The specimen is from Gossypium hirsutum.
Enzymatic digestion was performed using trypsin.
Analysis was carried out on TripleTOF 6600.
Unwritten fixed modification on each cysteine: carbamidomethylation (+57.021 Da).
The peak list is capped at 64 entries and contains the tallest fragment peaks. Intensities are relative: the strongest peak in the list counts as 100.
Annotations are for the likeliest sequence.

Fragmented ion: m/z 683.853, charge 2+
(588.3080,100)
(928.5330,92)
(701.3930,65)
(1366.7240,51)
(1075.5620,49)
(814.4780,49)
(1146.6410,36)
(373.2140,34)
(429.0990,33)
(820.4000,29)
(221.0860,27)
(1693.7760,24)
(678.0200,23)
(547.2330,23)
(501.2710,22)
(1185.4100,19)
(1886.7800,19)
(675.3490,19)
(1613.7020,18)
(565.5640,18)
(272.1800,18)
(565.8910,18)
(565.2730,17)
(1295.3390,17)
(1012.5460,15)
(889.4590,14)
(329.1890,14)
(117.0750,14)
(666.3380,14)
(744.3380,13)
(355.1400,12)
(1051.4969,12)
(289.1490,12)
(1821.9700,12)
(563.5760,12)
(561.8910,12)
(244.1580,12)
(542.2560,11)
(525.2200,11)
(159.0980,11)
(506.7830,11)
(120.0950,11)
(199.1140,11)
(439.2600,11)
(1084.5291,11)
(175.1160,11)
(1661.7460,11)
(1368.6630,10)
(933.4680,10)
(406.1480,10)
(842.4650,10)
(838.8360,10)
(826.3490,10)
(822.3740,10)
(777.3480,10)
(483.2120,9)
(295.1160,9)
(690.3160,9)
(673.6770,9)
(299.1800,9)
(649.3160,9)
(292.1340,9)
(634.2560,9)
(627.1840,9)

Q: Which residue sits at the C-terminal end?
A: R (arginine).

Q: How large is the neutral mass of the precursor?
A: Subtract 1.00728 from the m/z and multiply the result by 2: 1365.691 Da.

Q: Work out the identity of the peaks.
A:
y1 +R: 175.1160
y3 +TP: 373.2140
y4 +Q: 501.2710
y5 +S: 588.3080
y6 +L: 701.3930
y7 +L: 814.4780
y8 +N: 928.5330
y10 +AF: 1146.6410
b3 +GYA: 292.1340
p-NH3^2: 675.3490

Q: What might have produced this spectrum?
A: GYAFNLLSQTPR [probable]

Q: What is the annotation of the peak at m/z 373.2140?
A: The peak at m/z 373.2140 is assigned to y3, which represents the last 3 residues (TPR), charge 1+.

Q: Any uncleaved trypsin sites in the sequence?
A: Zero.

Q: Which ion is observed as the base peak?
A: The peak at m/z 588.3080 is assigned to y5, which represents the last 5 residues (SQTPR), charge 1+.

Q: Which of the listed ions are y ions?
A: y1, y3, y4, y5, y6, y7, y8 and y10.